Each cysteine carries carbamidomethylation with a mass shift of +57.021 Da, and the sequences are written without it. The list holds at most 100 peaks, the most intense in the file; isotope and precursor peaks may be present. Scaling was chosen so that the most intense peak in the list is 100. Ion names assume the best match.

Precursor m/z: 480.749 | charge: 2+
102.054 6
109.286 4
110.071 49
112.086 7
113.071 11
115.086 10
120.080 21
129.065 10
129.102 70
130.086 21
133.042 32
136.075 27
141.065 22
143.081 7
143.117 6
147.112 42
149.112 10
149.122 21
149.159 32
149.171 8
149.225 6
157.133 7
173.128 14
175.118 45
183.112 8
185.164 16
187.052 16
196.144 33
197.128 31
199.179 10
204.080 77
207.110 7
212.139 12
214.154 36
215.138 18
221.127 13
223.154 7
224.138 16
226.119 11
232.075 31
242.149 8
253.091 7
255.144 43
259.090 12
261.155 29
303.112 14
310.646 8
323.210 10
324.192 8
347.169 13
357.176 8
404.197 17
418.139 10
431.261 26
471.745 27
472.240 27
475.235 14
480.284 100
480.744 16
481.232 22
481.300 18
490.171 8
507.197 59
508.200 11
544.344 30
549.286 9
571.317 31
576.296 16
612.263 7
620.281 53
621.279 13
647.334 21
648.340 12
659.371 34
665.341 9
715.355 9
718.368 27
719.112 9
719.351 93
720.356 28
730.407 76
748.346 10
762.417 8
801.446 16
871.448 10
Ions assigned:
175.118,y1
347.169,y3
507.197,y4
620.281,y5
310.646,y5++
719.351,y6
242.149,b2
490.171,y4-NH3
224.138,b2-H2O
323.210,b3-H2O
324.192,b3-NH3
214.154,a2
471.745,parent-H2O++
472.240,parent-NH3++
112.086,Imm-R-NH3
133.042,Imm-C(cam)
508.200,y4 isotope
720.356,y6 isotope
ID: QIVICGDR
Certainty: high
Modified residues: only the fixed ones; Chemical formula: C39H69N13O13S; Monoisotopic mass: 959.4859 Da; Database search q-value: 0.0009; Measured neutral mass: 959.483 Da; Stretches of unproven order: Q1-I2, G6-D7

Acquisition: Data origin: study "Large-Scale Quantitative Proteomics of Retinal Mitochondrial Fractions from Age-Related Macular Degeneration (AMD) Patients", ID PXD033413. In terms of species, the sample is from Homo sapiens. Sample details: material: retinal pigment epithelium, organelle-enriched fraction; clinical group: early AMD (Minnesota Grading System stage 2). The protease here was trypsin. Instrument for these spectra: Orbitrap Fusion Lumos.